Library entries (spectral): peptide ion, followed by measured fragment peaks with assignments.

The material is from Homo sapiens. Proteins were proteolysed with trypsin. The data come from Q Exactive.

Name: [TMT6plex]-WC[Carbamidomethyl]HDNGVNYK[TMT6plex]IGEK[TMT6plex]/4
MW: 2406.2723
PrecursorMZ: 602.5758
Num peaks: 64
102.051 38
110.071 400 imm(H)
136.070 39
159.126 36
175.119 65
176.160 65
178.244 45
230.170 625 whole tag
248.180 202
315.259 87
343.254 240
357.173 61 b3^2+
376.275 195 y1
378.694 48
406.264 36
412.275 100
414.195 42
416.249 103 b1
423.200 31
434.259 86
457.713 32
459.293 32
475.289 186
475.342 60
480.312 79
503.285 999
505.324 40
511.344 68
521.329 33
533.329 131
535.756 45
548.284 61 a2
562.340 161 y3
574.358 452
576.280 207 b2
581.348 32
589.005 36
598.261 49 b8-NH3^2+
598.376 110 y6^2+
611.336 42 y12^3+
635.368 39 internal NYK[TMT6plex]
648.349 77
675.423 123 y4
685.344 282 a3
690.402 33
699.399 43
704.932 43 y8^2+
713.335 38 b3
717.411 41
731.419 34
733.442 52 y9^2+
790.464 55 y10^2+
804.444 43
828.366 172 b4
907.547 36
942.408 107 b5
981.419 38 b6-H2O
999.431 198 b6
1032.682 66 y5
1053.479 49
1152.662 78
1173.619 48
1309.782 181 y7
1766.013 126
Chance of being right: 0.99

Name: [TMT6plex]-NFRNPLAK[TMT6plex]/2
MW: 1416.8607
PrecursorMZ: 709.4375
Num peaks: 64
155.114 21
156.123 51
158.136 60
173.138 40
175.144 16
176.160 98
186.145 19
188.159 52
230.170 725 whole tag
248.181 230
260.092 19
316.219 21 a1
344.213 172 b1
367.229 17
376.276 298 y1
376.321 19
392.739 21
435.283 22
447.313 209 y2
463.288 48 a2
472.287 22
490.318 41
491.282 77 b2
530.808 57
537.836 56 y7^2+
560.396 19 y3
561.353 46
602.367 35
604.376 18
605.362 114
621.862 19
623.369 38
644.361 72
647.381 155 b3
657.450 352 y4
664.409 67
679.421 20
688.430 71
700.434 57 precursor-H2O^2+
716.408 87
733.430 120 a4
744.397 167 b4-NH3
754.463 16 y5-NH3
761.425 139 b4
771.494 133 y5
926.539 20
927.594 17 y6
943.565 52 a6
954.533 95 b6-NH3
971.566 20 b6
1014.606 92 a7
1025.570 61 b7-NH3
1042.604 83 b7
1057.637 19 y7-NH3
1060.611 144
1171.677 42
1188.704 115
1225.681 16
1228.698 19
1242.724 189
1259.711 131
1259.741 460
1383.827 81
1400.843 999
Chance of being right: 0.99

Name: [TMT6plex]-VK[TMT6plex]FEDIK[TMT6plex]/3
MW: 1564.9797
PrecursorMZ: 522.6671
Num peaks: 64
101.067 47
110.071 305
113.115 50
120.081 197 imm(F)
136.076 47
158.130 39
159.133 78
176.160 109
178.247 187
188.160 99
218.150 50
230.170 999 whole tag
248.180 91
263.160 42
285.671 56
301.244 239 a1
321.182 47
335.180 42
359.209 41
376.275 405 y1
393.232 53
448.311 50
457.297 74
467.810 63
473.329 127
476.307 341
481.807 71 b4^2+
486.292 73
489.360 512 y2
501.965 87
506.318 126
528.371 64
532.292 43
553.308 51
556.366 55
577.354 37
586.338 61
589.391 59
594.353 43
620.360 48
657.470 441
681.366 107
685.501 39
695.424 49
717.412 109
732.412 96
804.481 49
805.570 122 a3
833.564 49 b3
880.496 133 y5
891.489 42
919.507 188
979.632 43
1032.591 49
1077.635 746 b5
1178.695 53
1207.763 115
1232.714 49
1237.754 208 y6
1249.733 258
1251.730 263
1336.823 195
1390.839 141
1407.860 919
Chance of being right: 0.85
Lower-ranked matches: [TMT6plex]-K[TMT6plex]FLDDIK[TMT6plex], probability 0.10

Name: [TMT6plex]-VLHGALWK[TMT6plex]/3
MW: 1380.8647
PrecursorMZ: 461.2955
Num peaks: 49
103.068 62
110.072 999 imm(H)
111.067 24
114.715 18
120.073 19
122.879 17
132.071 25
136.067 16
140.025 17
141.092 31
147.603 17
157.123 18
158.034 18
159.091 150 imm(W)
166.316 17
167.093 132
182.078 15
183.140 18
214.986 15
230.170 387 whole tag
248.181 149
256.117 20
268.198 17
273.166 36 y2-NH3^2+
301.244 101 a1
318.742 26
329.238 349 b1
340.227 117
347.542 20
357.207 20
376.232 25
376.276 372 y1
414.213 20
414.329 31 a2
438.265 123
442.323 701 b2
551.386 206 a3
562.353 365 y2
579.382 848 b3
608.409 86 a4
636.403 734 b4
661.405 25
675.438 110 y3
707.441 199 b5
746.479 23 y4
747.219 19
803.493 28 y5
921.614 17
1013.274 19
Chance of being right: 0.99